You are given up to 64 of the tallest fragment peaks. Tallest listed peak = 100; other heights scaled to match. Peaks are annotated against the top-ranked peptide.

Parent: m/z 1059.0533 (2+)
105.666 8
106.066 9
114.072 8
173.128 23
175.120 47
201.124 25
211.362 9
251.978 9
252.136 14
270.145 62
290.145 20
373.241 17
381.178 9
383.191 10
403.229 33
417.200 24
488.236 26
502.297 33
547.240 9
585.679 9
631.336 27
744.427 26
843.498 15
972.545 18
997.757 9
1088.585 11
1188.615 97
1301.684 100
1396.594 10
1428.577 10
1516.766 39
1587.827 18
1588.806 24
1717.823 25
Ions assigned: a(2) 173.128, y(1) 175.120, b(2) 201.124, b(3)-18 270.145, y(2) 290.145, y(3) 403.229, internal SSIE 417.200, y(4) 502.297, y(5) 631.336, y(6) 744.427, y(7) 843.498, y(8) 972.545, y(10) 1188.615, y(11) 1301.684, y(13) 1516.766, y(14) 1587.827
Top hit: ISSIEASQITDEVIEVLDR, confident
Theoretical neutral mass: 2116.0899 Da
Mass error: +1.0 ppm
Explained intensity: 73%
Cleavages seen: 13 of 18
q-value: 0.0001
Organism: Bacillus subtilis
Neutral mass: 2116.092 Da
Order not fixed by the main ion series: I1-S2, S3-E5, S7-Q8, T10-D11

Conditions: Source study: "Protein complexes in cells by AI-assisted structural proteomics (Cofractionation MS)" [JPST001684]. Origin (species): Bacillus subtilis subsp. subtilis str. 168. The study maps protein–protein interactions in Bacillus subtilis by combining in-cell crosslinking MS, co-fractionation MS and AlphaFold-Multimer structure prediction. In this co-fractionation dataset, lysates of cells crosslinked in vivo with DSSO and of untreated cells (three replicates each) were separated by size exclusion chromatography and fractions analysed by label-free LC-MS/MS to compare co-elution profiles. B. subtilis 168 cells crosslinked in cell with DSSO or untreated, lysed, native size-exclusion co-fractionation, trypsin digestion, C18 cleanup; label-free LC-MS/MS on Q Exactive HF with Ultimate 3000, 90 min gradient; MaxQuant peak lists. Sample details: strain: 168. The protein sample was treated with trypsin for digestion.